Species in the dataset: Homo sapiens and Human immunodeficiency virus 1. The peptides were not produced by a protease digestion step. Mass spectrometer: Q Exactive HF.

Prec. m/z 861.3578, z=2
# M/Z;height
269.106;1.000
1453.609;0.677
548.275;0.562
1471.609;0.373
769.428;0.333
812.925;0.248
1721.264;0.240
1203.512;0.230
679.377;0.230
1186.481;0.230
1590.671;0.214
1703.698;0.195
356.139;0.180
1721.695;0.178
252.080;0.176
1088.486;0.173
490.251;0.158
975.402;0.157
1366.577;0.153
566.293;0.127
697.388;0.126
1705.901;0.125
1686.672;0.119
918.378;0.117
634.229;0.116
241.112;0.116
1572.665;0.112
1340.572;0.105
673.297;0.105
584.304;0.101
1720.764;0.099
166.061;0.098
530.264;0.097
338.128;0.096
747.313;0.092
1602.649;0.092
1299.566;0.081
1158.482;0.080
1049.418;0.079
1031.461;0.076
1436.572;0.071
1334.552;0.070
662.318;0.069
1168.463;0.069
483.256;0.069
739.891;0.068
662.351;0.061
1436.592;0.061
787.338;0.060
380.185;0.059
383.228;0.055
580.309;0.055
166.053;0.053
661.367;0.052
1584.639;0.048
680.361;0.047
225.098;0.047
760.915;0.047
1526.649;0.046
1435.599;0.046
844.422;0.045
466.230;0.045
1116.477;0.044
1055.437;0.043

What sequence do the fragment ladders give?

Charge 2+ and m/z 861.3578 put the neutral mass of the precursor at 1720.701 Da.

y series, C-terminal residue first, counted from water plus a proton (19.018):
y ion 673.297: +654.279 = a stretch that the mass alone does not identify
y ion 787.338: +114.041 = N
y ion 918.378: +131.040 = M
y ion 975.402: +57.024 = G
y ion 1088.486: +113.084 = L/I
y ion 1203.512: +115.026 = D
y ion 1366.577: +163.065 = Y
y ion 1453.609: +87.032 = S
y ion 1590.671: +137.062 = H
Beyond the last y ion, up to the whole peptide (MH+): 131.04 = M

b ions in order from the N-terminus, measured from a proton (1.007):
b2 269.106: +268.099 = tentatively H + M, order unknown
b3 356.139: +87.033 = S
b5 634.229: +278.090 = tentatively D + Y, or F + M, or M + M(+15.99), order unknown
b6 747.313: +113.084 = L/I
b ion 1049.418: +302.105 = a stretch that the mass alone does not identify
b ion 1186.481: +137.063 = H
b ion 1299.566: +113.085 = L/I
b ion 1471.609: +172.043 = tentatively D + G, order unknown
b ion 1602.649: +131.040 = M
Remaining mass between the last b ion and MH+ - H2O: 101.05 = T

So far the sequence reads MHSYDLGMNHL<172.043>MT, with masses in place of the unread parts. Leu and Ile weigh the same, so both are written L.

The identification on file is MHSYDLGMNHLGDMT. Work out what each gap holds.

GD weighs 172.048, for the gap of 172.043.
Its calculated mass is 1720.701 Da, and the precursor gives 1720.701.

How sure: near certain
Fragment matches:
int(HS) 225.10
a2 241.11
b2 269.11
b3-H2O 338.13
b3 356.14
b5 634.23
y6 673.30
b6 747.31
y7 787.34
y8 918.38
y9 975.40
b9 1049.42
y10 1088.49
a10 1158.48
b10-H2O 1168.46
b10 1186.48
y11 1203.51
b11 1299.57
y12 1366.58
y13-H2O 1435.60
y13-NH3 1436.59
y13 1453.61
b13 1471.61
y14-H2O 1572.67
b14-H2O 1584.64
y14 1590.67
b14 1602.65